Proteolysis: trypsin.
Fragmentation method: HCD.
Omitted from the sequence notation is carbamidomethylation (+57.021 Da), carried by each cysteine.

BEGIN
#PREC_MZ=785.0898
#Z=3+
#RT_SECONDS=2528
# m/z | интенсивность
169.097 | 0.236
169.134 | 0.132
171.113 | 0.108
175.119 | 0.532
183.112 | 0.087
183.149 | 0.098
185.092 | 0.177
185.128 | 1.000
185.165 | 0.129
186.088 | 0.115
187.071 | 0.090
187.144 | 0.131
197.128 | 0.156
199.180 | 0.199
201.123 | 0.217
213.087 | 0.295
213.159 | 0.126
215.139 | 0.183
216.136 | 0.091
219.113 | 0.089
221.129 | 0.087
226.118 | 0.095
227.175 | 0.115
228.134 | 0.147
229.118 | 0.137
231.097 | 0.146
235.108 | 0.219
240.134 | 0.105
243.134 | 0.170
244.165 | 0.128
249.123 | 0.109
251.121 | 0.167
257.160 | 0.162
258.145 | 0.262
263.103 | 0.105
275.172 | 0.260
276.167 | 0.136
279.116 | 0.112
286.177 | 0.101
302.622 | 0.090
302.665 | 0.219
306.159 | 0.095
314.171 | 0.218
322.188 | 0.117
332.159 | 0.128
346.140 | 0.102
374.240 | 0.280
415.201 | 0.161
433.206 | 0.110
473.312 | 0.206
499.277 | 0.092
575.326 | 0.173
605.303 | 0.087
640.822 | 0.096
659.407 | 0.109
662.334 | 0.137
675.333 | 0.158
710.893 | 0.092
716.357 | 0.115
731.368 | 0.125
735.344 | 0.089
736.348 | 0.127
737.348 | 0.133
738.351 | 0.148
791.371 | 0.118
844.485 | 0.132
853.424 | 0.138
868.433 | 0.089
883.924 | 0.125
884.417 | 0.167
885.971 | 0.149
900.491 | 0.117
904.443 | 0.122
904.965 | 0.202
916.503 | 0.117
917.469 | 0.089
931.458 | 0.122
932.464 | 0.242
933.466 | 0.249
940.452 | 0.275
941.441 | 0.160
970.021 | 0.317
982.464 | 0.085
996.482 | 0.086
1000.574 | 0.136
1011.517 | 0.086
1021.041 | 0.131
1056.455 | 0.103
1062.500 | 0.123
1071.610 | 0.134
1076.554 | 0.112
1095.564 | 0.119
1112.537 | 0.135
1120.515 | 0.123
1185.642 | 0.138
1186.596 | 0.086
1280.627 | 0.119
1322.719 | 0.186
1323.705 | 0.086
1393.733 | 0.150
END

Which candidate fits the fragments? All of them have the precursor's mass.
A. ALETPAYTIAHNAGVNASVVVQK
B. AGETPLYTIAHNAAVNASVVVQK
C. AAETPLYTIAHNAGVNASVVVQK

Pick A, ALETPAYTIAHNAGVNASVVVQK. Matching b and y ions: 14 for A, 5 for B and 11 for C.

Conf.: secure, 99%
Assignments:
185.128,b2+
228.134,int. AGV
257.160,y2-H2O+
258.145,y2-NH3+
275.172,y2+
286.177,a3+
314.171,b3+
322.188,int. IAH
332.159,int. PAY
374.240,y3+
433.206,int. TPAY
473.312,y4+
659.407,y6+
844.485,y8+
885.971,y17++
932.464,b19-NH3++
970.021,y19++
1000.574,y10+
1071.610,y11+
1076.554,y21-NH3++
1095.564,b22-NH3++
1185.642,y12+
1322.719,y13+
1393.733,y14+